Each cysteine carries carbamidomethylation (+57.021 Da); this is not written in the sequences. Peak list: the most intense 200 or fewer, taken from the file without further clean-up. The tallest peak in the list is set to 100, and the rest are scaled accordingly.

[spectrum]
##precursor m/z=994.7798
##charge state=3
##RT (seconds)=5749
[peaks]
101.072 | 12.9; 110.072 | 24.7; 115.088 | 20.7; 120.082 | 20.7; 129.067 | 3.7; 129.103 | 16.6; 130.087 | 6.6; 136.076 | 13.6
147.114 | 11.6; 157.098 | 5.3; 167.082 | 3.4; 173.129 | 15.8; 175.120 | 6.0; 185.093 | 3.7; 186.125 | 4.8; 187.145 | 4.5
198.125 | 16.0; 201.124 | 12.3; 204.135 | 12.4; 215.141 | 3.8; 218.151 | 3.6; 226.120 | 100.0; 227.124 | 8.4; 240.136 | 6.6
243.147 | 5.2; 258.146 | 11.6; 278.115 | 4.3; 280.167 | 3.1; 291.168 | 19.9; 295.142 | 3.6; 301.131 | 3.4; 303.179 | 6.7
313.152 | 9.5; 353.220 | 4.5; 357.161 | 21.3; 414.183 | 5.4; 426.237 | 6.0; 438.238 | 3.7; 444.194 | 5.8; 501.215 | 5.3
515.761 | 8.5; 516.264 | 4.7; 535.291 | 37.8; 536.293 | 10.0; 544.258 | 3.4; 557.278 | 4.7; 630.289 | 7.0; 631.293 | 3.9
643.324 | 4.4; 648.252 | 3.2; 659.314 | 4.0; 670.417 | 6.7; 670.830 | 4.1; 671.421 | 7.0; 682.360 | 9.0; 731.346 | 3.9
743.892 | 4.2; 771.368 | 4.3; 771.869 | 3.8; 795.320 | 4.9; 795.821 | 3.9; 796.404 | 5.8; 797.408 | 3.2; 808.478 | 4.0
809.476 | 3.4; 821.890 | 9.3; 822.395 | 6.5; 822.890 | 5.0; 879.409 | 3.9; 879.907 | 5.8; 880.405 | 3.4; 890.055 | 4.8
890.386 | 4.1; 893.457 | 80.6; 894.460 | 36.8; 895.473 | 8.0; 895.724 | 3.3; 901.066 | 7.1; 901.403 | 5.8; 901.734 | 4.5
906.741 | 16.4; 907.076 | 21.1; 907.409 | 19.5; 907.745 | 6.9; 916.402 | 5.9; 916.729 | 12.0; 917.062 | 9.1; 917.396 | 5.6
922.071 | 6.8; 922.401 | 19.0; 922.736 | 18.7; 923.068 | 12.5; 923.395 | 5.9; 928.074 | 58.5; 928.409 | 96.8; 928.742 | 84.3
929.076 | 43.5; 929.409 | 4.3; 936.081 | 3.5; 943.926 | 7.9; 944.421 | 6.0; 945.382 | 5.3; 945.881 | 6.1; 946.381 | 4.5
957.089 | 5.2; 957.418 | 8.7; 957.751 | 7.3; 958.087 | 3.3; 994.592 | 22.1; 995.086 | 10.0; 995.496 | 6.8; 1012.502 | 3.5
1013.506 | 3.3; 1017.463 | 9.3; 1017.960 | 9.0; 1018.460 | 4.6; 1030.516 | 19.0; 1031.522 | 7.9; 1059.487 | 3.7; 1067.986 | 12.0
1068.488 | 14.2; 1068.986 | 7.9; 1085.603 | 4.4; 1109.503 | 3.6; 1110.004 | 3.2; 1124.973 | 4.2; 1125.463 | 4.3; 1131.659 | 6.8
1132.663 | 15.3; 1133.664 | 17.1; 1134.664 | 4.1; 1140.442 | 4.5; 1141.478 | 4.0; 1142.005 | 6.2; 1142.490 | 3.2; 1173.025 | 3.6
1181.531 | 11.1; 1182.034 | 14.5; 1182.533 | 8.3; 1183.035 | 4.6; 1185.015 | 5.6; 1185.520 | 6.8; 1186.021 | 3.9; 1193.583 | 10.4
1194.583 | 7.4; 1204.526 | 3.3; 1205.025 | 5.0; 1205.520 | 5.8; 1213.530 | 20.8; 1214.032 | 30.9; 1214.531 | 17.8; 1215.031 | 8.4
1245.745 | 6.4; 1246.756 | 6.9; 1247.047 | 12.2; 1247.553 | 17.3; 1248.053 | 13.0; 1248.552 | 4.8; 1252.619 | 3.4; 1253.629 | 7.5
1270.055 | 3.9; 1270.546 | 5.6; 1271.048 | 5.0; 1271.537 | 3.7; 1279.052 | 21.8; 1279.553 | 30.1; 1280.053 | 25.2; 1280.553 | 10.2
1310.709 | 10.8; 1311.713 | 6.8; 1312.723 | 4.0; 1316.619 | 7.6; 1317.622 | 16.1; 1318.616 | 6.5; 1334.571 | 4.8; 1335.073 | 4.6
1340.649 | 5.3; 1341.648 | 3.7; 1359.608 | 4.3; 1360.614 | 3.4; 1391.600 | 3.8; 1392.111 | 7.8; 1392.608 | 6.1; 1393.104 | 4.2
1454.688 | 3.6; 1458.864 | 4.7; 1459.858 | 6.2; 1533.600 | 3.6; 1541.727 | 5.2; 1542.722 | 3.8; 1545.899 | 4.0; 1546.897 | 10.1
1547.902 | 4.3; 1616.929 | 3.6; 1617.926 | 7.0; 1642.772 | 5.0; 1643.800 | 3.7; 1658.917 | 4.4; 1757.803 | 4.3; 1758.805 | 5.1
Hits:
  ISPQMGSM(ox)TFEDTSNFYHPNFPFSGK (99%)
Mass error: +5.9 ppm; Share of listed intensity explained: 70%; Bonds covered: 24 of 25; Protein: Alpha-2-macroglobulin-like protein 1 (A2ML1, A8K2U0); Residues: 335-360; Species: Homo sapiens; Neutral mass: 2981.318 Da; Order taken from the database: S7-M8
Fragment ions: 147.114 -> y1+ | 204.135 -> y2+ | 291.168 -> y3+ | 438.238 -> y4+ | 535.291 -> y5+ | 682.360 -> y6+ | 796.404 -> y7+ | 893.457 -> y8+ | 1030.516 -> y9+ | 515.761 -> y9++ | 1193.583 -> y10+ | 1340.649 -> y11+ | 670.830 -> y11++ | 1454.688 -> y12+ | 1541.727 -> y13+ | 771.368 -> y13++ | 1642.772 -> y14+ | 821.890 -> y14++ | 1757.803 -> y15+ | 879.409 -> y15++ | 943.926 -> y16++ | 1017.463 -> y17++ | 1067.986 -> y18++ | 1185.015 -> y20++ | 1213.530 -> y21++ | 1279.052 -> y22++ | 895.724 -> y23+++ | 1391.600 -> y24++ | 928.074 -> y24+++ | 957.089 -> y25+++ | 201.124 -> b2+ | 426.237 -> b4+ | 557.278 -> b5+ | 129.103 -> y1-H2O+ | 130.087 -> y1-NH3+ | 186.125 -> y2-H2O+ | 1012.502 -> y9-H2O+ | 1181.531 -> y21-CH4SO++ | 1204.526 -> y21-H2O++ | 1247.047 -> y22-CH4SO++ | 1270.055 -> y22-H2O++ | 1334.571 -> y23-NH3++ | 1359.608 -> y24-CH4SO++ | 280.167 -> b3-H2O+ | 173.129 -> a2+ | 157.098 -> SP-CO internal | 167.082 -> SP-H2O internal | 185.093 -> SP internal | 198.125 -> PQ-CO internal | 226.120 -> PQ internal | 295.142 -> SPQ-H2O internal | 301.131 -> YH internal | 313.152 -> SPQ internal | 357.161 -> PQM internal | 414.183 -> PQMG internal | 444.194 -> SPQM internal | 501.215 -> PQMGS internal | 648.252 -> PQMGSM(ox) internal | 101.072 -> imm Q | 110.072 -> imm H | 120.082 -> imm F | 136.076 -> imm Y | 227.124 -> PQ internal isotope | 516.264 -> y9++ isotope | 536.293 -> y5+ isotope | 771.869 -> y13++ isotope | 797.408 -> y7+ isotope | 822.395 -> y14++ isotope | 822.890 -> y14++ 2nd isotope | 879.907 -> y15++ isotope | 880.405 -> y15++ 2nd isotope | 894.460 -> y8+ isotope | 928.409 -> y24+++ isotope | 928.742 -> y24+++ 2nd isotope | 929.076 -> y24+++ 3rd isotope | 944.421 -> y16++ isotope | 957.418 -> y25+++ isotope | 957.751 -> y25+++ 2nd isotope | 958.087 -> y25+++ 3rd isotope | 1013.506 -> y9-H2O+ isotope | 1017.960 -> y17++ isotope | 1018.460 -> y17++ 2nd isotope | 1031.522 -> y9+ isotope | 1068.488 -> y18++ isotope | 1068.986 -> y18++ 2nd isotope | 1182.034 -> y21-CH4SO++ isotope | 1182.533 -> y21-CH4SO++ 2nd isotope | 1183.035 -> y21-CH4SO++ 3rd isotope | 1185.520 -> y20++ isotope | 1186.021 -> y20++ 2nd isotope | 1194.583 -> y10+ isotope | 1205.025 -> y21-H2O++ isotope | 1205.520 -> y21-H2O++ 2nd isotope | 1214.032 -> y21++ isotope | 1214.531 -> y21++ 2nd isotope | 1215.031 -> y21++ 3rd isotope | 1247.553 -> y22-CH4SO++ isotope | 1248.053 -> y22-CH4SO++ 2nd isotope | 1248.552 -> y22-CH4SO++ 3rd isotope | 1270.546 -> y22-H2O++ isotope | 1271.048 -> y22-H2O++ 2nd isotope | 1279.553 -> y22++ isotope | 1280.053 -> y22++ 2nd isotope | 1280.553 -> y22++ 3rd isotope | 1335.073 -> y23-NH3++ isotope | 1341.648 -> y11+ isotope | 1392.111 -> y24++ isotope | 1392.608 -> y24++ 2nd isotope | 1393.104 -> y24++ 3rd isotope | 1542.722 -> y13+ isotope | 1758.805 -> y15+ isotope

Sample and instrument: The sample under study is from Homo sapiens. Experimental condition: material: saliva; clinical group: healthy; fraction: 7. Fragmented using HCD.